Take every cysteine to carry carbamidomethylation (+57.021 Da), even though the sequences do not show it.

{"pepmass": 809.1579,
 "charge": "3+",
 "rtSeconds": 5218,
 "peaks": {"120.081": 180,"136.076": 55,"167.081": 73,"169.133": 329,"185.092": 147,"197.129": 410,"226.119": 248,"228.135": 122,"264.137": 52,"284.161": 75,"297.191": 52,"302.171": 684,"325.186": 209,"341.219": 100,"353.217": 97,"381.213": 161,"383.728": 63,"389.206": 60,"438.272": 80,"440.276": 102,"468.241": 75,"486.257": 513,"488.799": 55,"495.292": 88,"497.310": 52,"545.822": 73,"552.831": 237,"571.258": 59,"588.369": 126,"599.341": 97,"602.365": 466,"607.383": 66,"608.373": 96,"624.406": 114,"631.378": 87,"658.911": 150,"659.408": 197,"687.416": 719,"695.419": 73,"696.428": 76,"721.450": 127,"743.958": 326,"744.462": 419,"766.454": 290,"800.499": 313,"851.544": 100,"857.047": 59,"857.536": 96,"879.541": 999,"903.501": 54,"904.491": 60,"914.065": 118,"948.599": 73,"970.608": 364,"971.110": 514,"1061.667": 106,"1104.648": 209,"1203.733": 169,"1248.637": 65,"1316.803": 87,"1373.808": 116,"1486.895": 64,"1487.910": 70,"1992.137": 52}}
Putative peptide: RPLSQLALPQVLGLILNLPSPVS
Assignment confidence: 99%
Also possible: -
Modifications: none; Chemical formula: C112H193N29O30; Calculated monoisotopic mass: 2424.4468 Da; Precursor mass error: +2.1 ppm; Share of listed intensity explained: 85%; Backbone bonds with an ion: 15 of 22; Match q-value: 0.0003; Source protein: Josephin-2 (JOSD2, Q8TAC2); Taxon: Homo sapiens; Residues whose order the peaks leave open: R1-L6, P21-S23
Fragment ions: 167.08 [int(PS-18)] | 169.13 [int(PV-28)] | 185.09 [int(PS)] | 197.13 [int(PV)] | 226.12 [int(PQ)] | 228.14 [int(QV)] | 284.16 [y3-18] | 302.17 [y3] | 325.19 [int(PQV)] | 341.22 [int(QVL)] | 381.21 [int(PSPV)] | 383.73 [b7(2+)] | 389.21 [y4] | 438.27 [int(LPQV)] | 440.28 [b8(2+)] | 468.24 [y5-18] | 486.26 [y5] | 488.80 [b9(2+)] | 495.29 [int(PQVLG)] | 552.83 [b10(2+)] | 599.34 [y6] | 602.37 [b11(2+)] | 608.37 [int(PQVLGL)] | 658.91 [b12(2+)] | 659.41 [b12(2+) iso1] | 687.42 [b13(2+)] | 695.42 [b6] | 743.96 [b14(2+)] | 744.46 [b14(2+) iso1] | 766.45 [b7] | 800.50 [b15(2+)] | 851.54 [a8] | 857.05 [b16(2+)] | 879.54 [b8] | 914.07 [b17(2+)] | 970.61 [b18(2+)] | 971.11 [b18(2+) iso1] | 1104.65 [b10] | 1203.73 [b11] | 1316.80 [b12] | 1373.81 [b13] | 1486.90 [b14] | 1487.91 [b14 iso1]

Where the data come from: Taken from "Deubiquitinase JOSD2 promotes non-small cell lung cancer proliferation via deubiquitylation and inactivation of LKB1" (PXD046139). The sample comes from Homo sapiens. Sample conditions: material: cell lysate affinity pull-down. Protease for the digest: trypsin. Setup: Q Exactive Plus, HCD.